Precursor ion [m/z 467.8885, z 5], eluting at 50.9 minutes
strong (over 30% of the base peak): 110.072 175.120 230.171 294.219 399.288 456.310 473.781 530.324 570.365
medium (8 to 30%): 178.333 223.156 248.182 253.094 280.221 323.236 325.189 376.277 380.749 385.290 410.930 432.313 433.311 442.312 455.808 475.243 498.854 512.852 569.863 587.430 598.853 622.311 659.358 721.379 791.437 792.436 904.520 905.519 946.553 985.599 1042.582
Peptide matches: {"(+229.16)-K(+229.16)PLNIDHLGEDK(+229.16)LR": 0.99}
Mods: a TMT 6/10/11-plex tag on the N-terminus, a TMT 6/10/11-plex tag on K1 and a TMT 6/10/11-plex tag on K12
Explained intensity: 69%
Backbone bonds with an ion: 10 of 13
Protein match: Troponin T, fast skeletal muscle (TNNT3, P45378)
Protein positions: 195-208
Taxon: Homo sapiens
Matched peaks: 110.072 immonium H, 175.120 y1, 230.171 tag ion, 253.094 internal DH, 294.219 b1(2+), 323.236 y3(2+), 325.189 internal PLN, 380.749 y4(2+), 399.288 b3(2+), 456.310 b4(2+), 473.781 y6(2+), 512.852 b5(2+), 530.324 y7(2+), 570.365 b6(2+), 587.430 b1, 598.853 y8(2+), 659.358 internal GEDK(+229.16), 946.553 y6

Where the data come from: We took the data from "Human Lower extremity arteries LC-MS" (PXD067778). The material is from Homo sapiens. Recorded for this sample: material: lower extremity artery. Proteins were proteolysed with trypsin. Instrument: TripleTOF 5600, HCD.